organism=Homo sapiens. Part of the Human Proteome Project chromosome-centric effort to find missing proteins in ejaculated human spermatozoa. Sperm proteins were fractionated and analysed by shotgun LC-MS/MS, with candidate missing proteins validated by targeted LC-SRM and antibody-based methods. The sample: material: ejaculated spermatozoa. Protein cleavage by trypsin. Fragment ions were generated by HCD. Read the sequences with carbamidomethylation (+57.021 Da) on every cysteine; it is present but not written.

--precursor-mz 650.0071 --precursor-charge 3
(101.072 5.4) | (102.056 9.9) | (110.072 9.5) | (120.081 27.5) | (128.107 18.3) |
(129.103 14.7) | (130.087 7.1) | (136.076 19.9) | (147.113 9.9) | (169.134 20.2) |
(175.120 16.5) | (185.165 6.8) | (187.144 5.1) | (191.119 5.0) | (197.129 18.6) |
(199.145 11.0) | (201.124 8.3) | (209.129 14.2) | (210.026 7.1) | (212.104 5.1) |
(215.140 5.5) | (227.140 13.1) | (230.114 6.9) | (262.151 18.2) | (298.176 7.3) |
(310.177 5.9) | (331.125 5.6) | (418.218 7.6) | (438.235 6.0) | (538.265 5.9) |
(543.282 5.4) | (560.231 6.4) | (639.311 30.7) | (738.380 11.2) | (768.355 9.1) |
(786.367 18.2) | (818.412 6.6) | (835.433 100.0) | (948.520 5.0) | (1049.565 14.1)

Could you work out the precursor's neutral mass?
By the relation M = (m/z − 1.00728) × 3, M is 1946.999 Da.

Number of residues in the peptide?
The peptide is 17 residues long.

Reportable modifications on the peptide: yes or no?
Yes, the peptide has acetylation on the N-terminus.

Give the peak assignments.
101.072 imm(Q), 102.056 imm(E), 120.081 imm(F), 128.107 a1, 169.134 int PV-CO, 175.120 y1, 187.144 int IT-CO, 197.129 int PV, 199.145 a2, 201.124 int VT, 209.129 b2-H2O, 212.104 int TQ-H2O, 215.140 int IT, 227.140 b2, 230.114 int TQ, 262.151 y2, 298.176 int PVT, 310.177 b3-H2O, 331.125 int SNE, 418.218 y7^2+, 438.235 b4-H2O, 538.265 y4, 543.282 b5, 639.311 y5, 738.380 y6, 768.355 b7-H2O, 786.367 b7, 818.412 y7-NH3, 835.433 y7, 948.520 y8, 1049.565 y9

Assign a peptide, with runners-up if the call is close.
[+42.0106]-LATQSNEITIPVTFESR - 99%

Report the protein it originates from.
Heat shock protein beta-1 (HSPB1, P04792), residues 172 to 188.

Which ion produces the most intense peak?
m/z 835.433: y7, the last 7 residues (PVTFESR), charge 1+.

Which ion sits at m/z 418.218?
For m/z 418.218, the assignment is y7^2+: the last 7 residues (PVTFESR), charge 2+.